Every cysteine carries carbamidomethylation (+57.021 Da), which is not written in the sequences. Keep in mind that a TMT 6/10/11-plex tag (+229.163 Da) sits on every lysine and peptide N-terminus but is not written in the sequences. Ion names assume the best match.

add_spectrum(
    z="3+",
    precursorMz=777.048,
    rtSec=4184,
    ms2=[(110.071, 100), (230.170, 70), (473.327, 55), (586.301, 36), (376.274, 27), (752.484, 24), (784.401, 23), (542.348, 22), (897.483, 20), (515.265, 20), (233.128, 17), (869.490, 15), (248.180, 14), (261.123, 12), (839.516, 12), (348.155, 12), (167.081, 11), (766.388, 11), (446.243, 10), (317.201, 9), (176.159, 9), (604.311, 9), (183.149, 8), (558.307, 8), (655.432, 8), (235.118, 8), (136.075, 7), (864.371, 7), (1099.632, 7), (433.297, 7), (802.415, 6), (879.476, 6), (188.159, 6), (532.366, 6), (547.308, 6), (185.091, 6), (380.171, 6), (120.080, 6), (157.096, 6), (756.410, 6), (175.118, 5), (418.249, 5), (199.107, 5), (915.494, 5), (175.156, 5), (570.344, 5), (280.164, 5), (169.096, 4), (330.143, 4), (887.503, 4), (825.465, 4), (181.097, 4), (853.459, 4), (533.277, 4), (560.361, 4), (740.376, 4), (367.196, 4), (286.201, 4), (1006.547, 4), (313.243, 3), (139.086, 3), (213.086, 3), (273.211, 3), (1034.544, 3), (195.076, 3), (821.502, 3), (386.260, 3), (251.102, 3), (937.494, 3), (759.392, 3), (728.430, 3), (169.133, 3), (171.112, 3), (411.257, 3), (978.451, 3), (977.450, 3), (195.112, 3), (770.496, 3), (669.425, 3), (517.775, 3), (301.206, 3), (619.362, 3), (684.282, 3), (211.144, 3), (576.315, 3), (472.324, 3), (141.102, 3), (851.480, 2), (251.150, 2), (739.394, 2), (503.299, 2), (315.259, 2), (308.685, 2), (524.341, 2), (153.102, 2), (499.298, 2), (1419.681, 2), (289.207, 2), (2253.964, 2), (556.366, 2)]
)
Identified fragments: {"376.274": "y1 +K", "473.327": "y2 +P", "937.494": "y6", "317.201": "b1 +S", "446.243": "b2 +E", "533.277": "b3 +S", "604.311": "b4 +A", "542.348": "y3-H3PO4", "655.432": "y4-H3PO4", "752.484": "y5-H3PO4", "839.516": "y6-H3PO4", "1099.632": "y8-H3PO4", "515.265": "b3-H2O", "586.301": "b4-H2O", "784.401": "b6-H3PO4", "864.371": "b6-H2O", "897.483": "b7-H3PO4", "1034.544": "b8-H3PO4", "517.775": "b8-H3PO4++", "289.207": "a1", "418.249": "a2", "576.315": "a4", "141.102": "internal AP-CO", "157.096": "internal SP-CO", "167.081": "internal SP-H2O", "169.096": "internal AP", "183.149": "internal PL-CO", "185.091": "internal SP", "211.144": "internal PL", "233.128": "internal PY-CO", "235.118": "internal HP", "251.102": "internal YS", "251.150": "internal LH", "261.123": "internal PY", "330.143": "internal PYS-H2O", "348.155": "internal PYS", "110.071": "H immonium", "136.075": "Y immonium", "230.170": "whole tag"}
Call: SESAPT(ph)LHPYSPLS(ph)PK
Certainty: possible
Also possible: SES(ph)APTLHPYSPLS(ph)PK [unlikely]; SESAPT(ph)LHPYS(ph)PLSPK [unlikely]; SES(ph)APTLHPYS(ph)PLSPK [unlikely]
Same sequence; the site is what is uncertain.
Protein match: RelA-associated inhibitor (PPP1R13L, Q8WUF5)
Organism: Homo sapiens

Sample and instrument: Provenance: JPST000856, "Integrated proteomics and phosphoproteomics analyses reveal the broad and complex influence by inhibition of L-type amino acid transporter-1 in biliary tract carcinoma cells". The origin of the sample is Homo sapiens. The sample: strain: KKU-100; material: biliary tract cancer cells; extract: IMAC phosphopeptide enrichment. The protease here was trypsin. These spectra were measured on Q Exactive.